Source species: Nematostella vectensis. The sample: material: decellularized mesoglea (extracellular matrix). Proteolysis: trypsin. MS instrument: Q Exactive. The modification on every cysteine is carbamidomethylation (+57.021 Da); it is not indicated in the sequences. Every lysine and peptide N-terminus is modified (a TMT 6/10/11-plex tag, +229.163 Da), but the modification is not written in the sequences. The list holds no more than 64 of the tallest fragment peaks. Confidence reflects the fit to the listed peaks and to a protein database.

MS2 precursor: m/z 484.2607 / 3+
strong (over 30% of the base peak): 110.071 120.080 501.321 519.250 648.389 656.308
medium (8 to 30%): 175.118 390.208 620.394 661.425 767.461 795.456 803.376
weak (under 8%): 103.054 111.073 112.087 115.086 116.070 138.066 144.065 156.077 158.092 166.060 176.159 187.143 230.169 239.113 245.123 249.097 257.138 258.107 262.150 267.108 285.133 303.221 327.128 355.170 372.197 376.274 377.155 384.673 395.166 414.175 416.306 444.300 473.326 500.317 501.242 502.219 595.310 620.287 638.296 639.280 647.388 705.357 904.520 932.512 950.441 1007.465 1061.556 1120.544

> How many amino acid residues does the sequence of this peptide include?
The peptide is 10 residues long.

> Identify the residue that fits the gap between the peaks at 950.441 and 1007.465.
Gap of 57.024 observed, consistent with residue mass 57.021 for glycine (G).

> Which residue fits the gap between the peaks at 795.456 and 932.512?
The observed gap, 137.056, agrees with the residue mass of histidine (H), 137.059.

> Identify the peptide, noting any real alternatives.
TLGFFHEQSR, 99%

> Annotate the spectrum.
110.071 = immonium H | 111.073 = immonium H isotope | 112.087 = immonium R-NH3 | 120.080 = immonium F | 158.092 = y1-NH3 | 175.118 = y1 | 230.169 = intact tag | 239.113 = int(HE-CO) | 245.123 = y2-NH3 | 249.097 = int(HE-H2O) | 257.138 = int(FH-CO) | 258.107 = int(EQ) | 262.150 = y2 | 267.108 = int(HE) | 285.133 = int(FH) | 303.221 = a1 | 372.197 = y3-H2O | 377.155 = int(HEQ-H2O) | 390.208 = y3 | 395.166 = int(HEQ) | 414.175 = int(FHE) | 416.306 = a2 | 444.300 = b2 | 473.326 = a3 | 501.242 = y4-H2O | 501.321 = b3 | 502.219 = y4-NH3 | 519.250 = y4 | 595.310 = b8^2 | 620.394 = a4 | 638.296 = y5-H2O | 639.280 = y5-NH3 | 648.389 = b4 | 656.308 = y5 | 767.461 = a5 | 795.456 = b5 | 803.376 = y6 | 904.520 = a6 | 932.512 = b6 | 950.441 = y7 | 1007.465 = y8 | 1061.556 = b7 | 1120.544 = y9